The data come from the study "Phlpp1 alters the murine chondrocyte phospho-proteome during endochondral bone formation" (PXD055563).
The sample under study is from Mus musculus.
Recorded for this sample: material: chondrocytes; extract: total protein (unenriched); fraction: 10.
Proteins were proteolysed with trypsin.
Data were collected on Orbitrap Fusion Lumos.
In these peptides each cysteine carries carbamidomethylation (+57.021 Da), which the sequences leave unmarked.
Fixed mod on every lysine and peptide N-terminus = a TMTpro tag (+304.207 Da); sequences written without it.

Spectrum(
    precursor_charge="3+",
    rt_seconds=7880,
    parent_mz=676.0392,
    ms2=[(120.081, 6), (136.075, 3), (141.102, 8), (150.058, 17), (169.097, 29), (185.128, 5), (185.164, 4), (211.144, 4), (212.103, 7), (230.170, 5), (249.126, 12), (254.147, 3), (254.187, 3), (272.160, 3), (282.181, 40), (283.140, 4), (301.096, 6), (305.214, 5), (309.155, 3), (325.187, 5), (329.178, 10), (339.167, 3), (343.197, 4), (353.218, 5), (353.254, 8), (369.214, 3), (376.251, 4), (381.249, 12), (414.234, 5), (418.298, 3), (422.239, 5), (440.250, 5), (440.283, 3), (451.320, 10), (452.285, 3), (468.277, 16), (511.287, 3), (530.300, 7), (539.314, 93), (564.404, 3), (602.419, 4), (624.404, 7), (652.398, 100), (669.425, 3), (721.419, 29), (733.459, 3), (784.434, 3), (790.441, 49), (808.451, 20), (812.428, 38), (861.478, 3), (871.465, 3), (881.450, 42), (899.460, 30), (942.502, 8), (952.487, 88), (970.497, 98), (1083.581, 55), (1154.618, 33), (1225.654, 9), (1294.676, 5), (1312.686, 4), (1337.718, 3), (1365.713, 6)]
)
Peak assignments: immonium Y (136.075), int(PA-CO) (141.102), y1 (150.058), int(PA) (169.097), int(AI) (185.128), int(LP) (211.144), y2 (249.126), int(SAL) (272.160), int(ALP) (282.181), cleaved tag (305.214), int(SALA) (343.197), int(ALPA) (353.218), int(SALP) (369.214), int(PALV) (381.249), a1 (440.283), b1 (468.277), y5 (530.300), b2 (539.314), a3 (624.404), b3 (652.398), a4 (784.434), b4 (812.428), a5 (871.465), b5-H2O (881.450), b5 (899.460), a6 (942.502), b6-H2O (952.487), b6 (970.497), b7 (1083.581), b8 (1154.618), b9 (1225.654), b10-H2O (1294.676), b10 (1312.686), b11-H2O (1365.713)
Proposed peptides:
#1 YAICSALAASALPALVM (secure)
PTMs: only the fixed ones
Theoretical neutral mass: 2025.0963 Da
Mass error: -0.3 ppm
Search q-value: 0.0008
Protein match: Large ribosomal subunit protein uL4 (Rpl4, Q9D8E6)
Neutral mass: 2025.096 Da
Order taken from the database: A11-L12, P13-L15